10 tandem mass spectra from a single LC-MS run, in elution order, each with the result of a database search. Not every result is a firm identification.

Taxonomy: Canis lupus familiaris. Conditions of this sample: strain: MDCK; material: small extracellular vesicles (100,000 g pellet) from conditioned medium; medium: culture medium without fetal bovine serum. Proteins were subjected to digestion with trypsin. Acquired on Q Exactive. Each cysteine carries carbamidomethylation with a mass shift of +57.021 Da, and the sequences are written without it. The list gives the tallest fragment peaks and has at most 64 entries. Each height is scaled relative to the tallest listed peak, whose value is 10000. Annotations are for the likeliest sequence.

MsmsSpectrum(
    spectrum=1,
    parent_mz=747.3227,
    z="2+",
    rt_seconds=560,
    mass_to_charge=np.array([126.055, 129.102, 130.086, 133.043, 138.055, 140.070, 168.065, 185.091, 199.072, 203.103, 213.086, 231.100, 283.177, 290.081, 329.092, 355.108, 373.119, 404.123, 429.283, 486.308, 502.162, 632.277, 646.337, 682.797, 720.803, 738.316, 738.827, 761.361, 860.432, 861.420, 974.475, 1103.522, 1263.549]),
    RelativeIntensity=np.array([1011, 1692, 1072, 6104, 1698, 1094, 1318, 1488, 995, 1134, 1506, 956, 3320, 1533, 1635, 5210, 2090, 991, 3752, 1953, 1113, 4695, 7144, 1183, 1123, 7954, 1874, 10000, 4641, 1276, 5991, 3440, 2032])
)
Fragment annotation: 429.28 [y4] | 486.31 [y5 +G] | 646.34 [y6 +C] | 761.36 [y7 +D] | 860.43 [y8 +V] | 974.48 [y9 +N] | 1103.52 [y10 +E] | 1263.55 [y11 +C] | 632.28 [y11(2+)] | 682.80 [y12(2+) +T] | 231.10 [b2 +ET] | 129.10 [y1-H2O] | 130.09 [y1-NH3] | 213.09 [b2-H2O] | 373.12 [b3-H2O] | 502.16 [b4-H2O] | 203.10 [a2] | 738.32 [p-H2O(2+)] | 283.18 [int(PGK)] | 290.08 [int(CE)] | 404.12 [int(CEN)] | 133.04 [imm C(cam)]
Peptide call: ETCENVDCGPGKK
Certainty: 99%
Not ruled out: none

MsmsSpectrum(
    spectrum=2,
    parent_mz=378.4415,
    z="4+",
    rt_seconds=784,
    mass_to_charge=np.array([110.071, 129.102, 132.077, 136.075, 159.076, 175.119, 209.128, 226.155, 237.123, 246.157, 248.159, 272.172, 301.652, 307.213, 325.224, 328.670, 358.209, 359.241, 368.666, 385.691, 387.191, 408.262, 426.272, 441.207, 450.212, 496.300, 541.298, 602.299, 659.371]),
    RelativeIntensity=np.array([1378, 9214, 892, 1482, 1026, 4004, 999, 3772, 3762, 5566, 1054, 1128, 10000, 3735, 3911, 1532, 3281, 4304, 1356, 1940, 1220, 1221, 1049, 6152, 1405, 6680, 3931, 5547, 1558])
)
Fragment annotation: 175.12 [y1 +R] | 246.16 [y2 +A] | 359.24 [y3 +L] | 496.30 [y4 +H] | 328.67 [y5(2+) +C] | 385.69 [y6(2+) +N] | 450.21 [y7(2+) +E] | 226.16 [b2 +KP] | 325.22 [b3 +V] | 426.27 [b4 +T] | 541.30 [b5 +D] | 441.21 [y7-H2O(2+)] | 209.13 [b2-NH3] | 307.21 [b3-H2O] | 408.26 [b4-H2O] | 387.19 [int(VTDA)] | 110.07 [imm H]
Peptide call: KPVTDAENCHLAR
Certainty: 99%
Not ruled out: none
Source protein: Serotransferrin (TF, Q29443)
Residues: 595-607

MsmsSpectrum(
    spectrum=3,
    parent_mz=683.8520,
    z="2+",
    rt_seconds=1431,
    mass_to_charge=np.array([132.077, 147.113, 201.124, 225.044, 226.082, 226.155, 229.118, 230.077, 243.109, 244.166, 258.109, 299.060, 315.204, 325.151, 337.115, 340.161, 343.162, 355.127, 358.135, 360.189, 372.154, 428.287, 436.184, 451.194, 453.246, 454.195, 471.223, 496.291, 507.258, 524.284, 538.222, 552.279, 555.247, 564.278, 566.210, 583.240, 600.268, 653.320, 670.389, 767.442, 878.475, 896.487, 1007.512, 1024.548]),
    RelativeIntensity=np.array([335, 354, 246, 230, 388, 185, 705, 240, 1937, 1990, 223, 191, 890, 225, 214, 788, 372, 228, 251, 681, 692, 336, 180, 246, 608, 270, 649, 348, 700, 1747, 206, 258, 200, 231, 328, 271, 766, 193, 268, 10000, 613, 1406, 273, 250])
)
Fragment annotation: 147.11 [y1 +K] | 670.39 [y6] | 767.44 [y7 +P] | 1024.55 [y9 +EQ] | 343.16 [b3 +ENV] | 600.27 [b5 +EQ] | 878.48 [y8-NH3] | 1007.51 [y9-NH3] | 226.08 [b2-H2O] | 325.15 [b3-H2O] | 454.20 [b4-H2O] | 583.24 [b5-NH3] | 201.12 [int(VE-CO)] | 229.12 [int(VE)] | 258.11 [int(EQ)] | 340.16 [int(QPN)] | 471.22 [int(NVEQ)]
Peptide call: ENVEQPNNVPVK
Certainty: 60%
Not ruled out: ENVEQPNNVVPK (15%); ENVQEPNNVPVK (10%)
The order of two neighbouring residues is in doubt.

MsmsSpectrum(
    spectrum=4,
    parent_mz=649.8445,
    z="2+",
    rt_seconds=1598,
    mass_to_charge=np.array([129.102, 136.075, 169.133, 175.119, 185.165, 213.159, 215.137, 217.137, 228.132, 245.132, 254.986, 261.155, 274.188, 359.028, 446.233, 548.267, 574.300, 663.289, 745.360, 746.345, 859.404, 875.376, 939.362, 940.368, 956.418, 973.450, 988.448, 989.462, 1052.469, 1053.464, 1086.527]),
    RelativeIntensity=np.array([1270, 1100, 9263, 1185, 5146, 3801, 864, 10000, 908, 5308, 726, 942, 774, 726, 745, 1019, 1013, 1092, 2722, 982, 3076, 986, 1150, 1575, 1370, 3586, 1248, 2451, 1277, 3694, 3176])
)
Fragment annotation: 175.12 [y1 +R] | 446.23 [y4 +VGD] | 574.30 [y6 +GA] | 745.36 [y8 +GN] | 859.40 [y9 +N] | 973.45 [y10 +N] | 1086.53 [y11 +I] | 213.16 [b2 +LV] | 956.42 [y10-NH3] | 185.17 [a2]
Peptide call: LVINNGNGAVGDR
Certainty: 99%
Not ruled out: none
Source protein: CD44 antigen (CD44, Q28284)
Residues: 296-308

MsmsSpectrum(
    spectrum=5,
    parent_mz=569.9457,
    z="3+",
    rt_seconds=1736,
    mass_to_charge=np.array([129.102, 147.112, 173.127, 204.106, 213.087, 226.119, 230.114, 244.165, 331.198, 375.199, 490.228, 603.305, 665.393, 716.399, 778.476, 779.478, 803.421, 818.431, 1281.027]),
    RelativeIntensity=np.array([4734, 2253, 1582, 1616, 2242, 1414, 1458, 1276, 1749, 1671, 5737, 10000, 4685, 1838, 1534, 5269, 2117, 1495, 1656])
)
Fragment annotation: 147.11 [y1 +K] | 375.20 [y4 +GGN] | 490.23 [y5 +D] | 603.31 [y6 +L] | 716.40 [y7 +L] | 803.42 [y8 +S] | 129.10 [y1-H2O] | 230.11 [int(TQ)]
Peptide call: GKDM(ox)VTQESLLDGGNK
Certainty: 90%
Not ruled out: none

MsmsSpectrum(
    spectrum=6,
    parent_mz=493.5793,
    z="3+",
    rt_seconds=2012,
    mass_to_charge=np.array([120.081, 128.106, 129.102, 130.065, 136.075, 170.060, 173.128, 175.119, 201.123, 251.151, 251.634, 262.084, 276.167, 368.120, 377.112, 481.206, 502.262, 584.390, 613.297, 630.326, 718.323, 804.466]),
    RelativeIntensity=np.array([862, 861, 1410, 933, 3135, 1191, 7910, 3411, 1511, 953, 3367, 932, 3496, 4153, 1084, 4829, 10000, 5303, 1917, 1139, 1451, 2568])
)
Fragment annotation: 175.12 [y1 +R] | 276.17 [y2 +T] | 502.26 [y4 +PE] | 251.63 [y4(2+)] | 630.33 [y5 +Q] | 368.12 [b3 +DDH] | 481.21 [b4 +I] | 613.30 [y5-NH3] | 718.32 [b7-H2O] | 251.15 [int(HI)]
Peptide call: DDHIPGTLQPETR
Certainty: 99%
Not ruled out: none
Source protein: Laminin subunit beta 2 (LAMB2, A0A8I3Q3S5)
Residues: 781-793

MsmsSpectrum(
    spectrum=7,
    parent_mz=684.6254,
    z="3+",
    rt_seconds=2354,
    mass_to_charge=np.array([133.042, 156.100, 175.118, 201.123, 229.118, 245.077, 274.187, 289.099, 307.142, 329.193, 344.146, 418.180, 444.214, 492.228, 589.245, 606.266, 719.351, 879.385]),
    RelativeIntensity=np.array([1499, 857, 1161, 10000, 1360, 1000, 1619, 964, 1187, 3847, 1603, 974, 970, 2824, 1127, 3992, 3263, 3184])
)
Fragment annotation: 307.14 [y2 +CK] | 492.23 [y4 +GQ] | 606.27 [y5 +N] | 719.35 [y6 +I] | 879.39 [y7 +C] | 229.12 [b2 +DI] | 344.15 [b3 +D] | 418.18 [y3-NH3] | 589.25 [y5-NH3] | 201.12 [a2] | 245.08 [int(DE)] | 289.10 [int(CQ)] | 133.04 [imm C(cam)]
Peptide call: DIDECQQGNLCINGQCK
Certainty: 90%
Not ruled out: none

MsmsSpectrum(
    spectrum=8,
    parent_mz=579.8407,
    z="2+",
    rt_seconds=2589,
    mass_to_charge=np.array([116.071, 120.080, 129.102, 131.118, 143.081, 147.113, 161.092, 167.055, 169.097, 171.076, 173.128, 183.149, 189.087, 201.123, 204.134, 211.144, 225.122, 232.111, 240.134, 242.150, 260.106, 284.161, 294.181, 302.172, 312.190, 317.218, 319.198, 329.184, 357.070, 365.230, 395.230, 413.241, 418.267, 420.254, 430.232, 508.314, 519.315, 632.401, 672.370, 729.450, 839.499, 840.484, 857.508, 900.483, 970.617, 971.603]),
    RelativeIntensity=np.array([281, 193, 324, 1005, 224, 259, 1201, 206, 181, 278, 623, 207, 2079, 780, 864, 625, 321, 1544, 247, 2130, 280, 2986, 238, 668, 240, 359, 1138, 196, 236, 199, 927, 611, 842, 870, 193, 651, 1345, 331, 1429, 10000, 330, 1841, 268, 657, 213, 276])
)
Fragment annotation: 147.11 [y1 +K] | 204.13 [y2 +G] | 317.22 [y3 +L] | 418.27 [y4 +T] | 519.32 [y5 +T] | 632.40 [y6 +I] | 729.45 [y7 +P] | 365.23 [y7(2+)] | 857.51 [y8 +Q] | 189.09 [b2 +TS] | 302.17 [b3 +L] | 430.23 [b4 +Q] | 129.10 [y1-H2O] | 839.50 [y8-H2O] | 840.48 [y8-NH3] | 420.25 [y8-H2O(2+)] | 171.08 [b2-H2O] | 284.16 [b3-H2O] | 161.09 [a2] | 173.13 [int(SL-CO)] | 183.15 [int(PI-CO)] | 201.12 [int(SL)] | 211.14 [int(PI)] | 242.15 [int(LQ)] | 294.18 [int(PIT-H2O)] | 312.19 [int(PIT)] | 329.18 [int(SLQ)] | 413.24 [int(PITT)]
Peptide call: TSLQPITTLGK
Certainty: 99%
Not ruled out: none
Source protein: Inactive tyrosine-protein kinase 7 (PTK7, A0A8C0QD72)
Residues: 794-804

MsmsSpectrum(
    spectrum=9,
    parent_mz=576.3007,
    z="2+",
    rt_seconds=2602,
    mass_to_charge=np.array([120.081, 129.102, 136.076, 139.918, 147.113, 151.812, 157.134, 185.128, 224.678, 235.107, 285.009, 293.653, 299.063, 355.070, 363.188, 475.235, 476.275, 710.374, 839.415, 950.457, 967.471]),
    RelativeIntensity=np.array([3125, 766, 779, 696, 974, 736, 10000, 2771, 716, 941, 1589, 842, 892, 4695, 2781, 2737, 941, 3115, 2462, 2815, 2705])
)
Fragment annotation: 147.11 [y1 +K] | 363.19 [y3 +SE] | 476.28 [y4 +L] | 710.37 [y6 +SF] | 839.42 [y7 +E] | 967.47 [y8 +Q] | 185.13 [b2 +AL] | 129.10 [y1-H2O] | 950.46 [y8-NH3] | 475.24 [y8-H2O(2+)] | 157.13 [a2] | 235.11 [int(SF)] | 120.08 [imm F]
Peptide call: ALQESFLSEK
Certainty: 99%
Not ruled out: none
Source protein: Plectin (PLEC, A0A8I3N0L9)
Residues: 2569-2578

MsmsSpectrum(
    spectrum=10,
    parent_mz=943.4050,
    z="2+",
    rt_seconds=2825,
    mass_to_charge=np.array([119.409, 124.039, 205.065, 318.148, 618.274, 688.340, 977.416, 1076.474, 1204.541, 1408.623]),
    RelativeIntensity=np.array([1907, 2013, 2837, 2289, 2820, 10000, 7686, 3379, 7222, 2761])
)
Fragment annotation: 688.34 [y8] | 977.42 [y10 +CE] | 1076.47 [y11 +V] | 1204.54 [y13 +GA] | 1408.62 [y15 +GF] | 205.07 [b2 +GM(ox)] | 318.15 [b3 +L] | 618.27 [b6-CH4SO]
Peptide call: GM(ox)LCGFGAVCEPSAGGSGR
Certainty: 90%
Not ruled out: none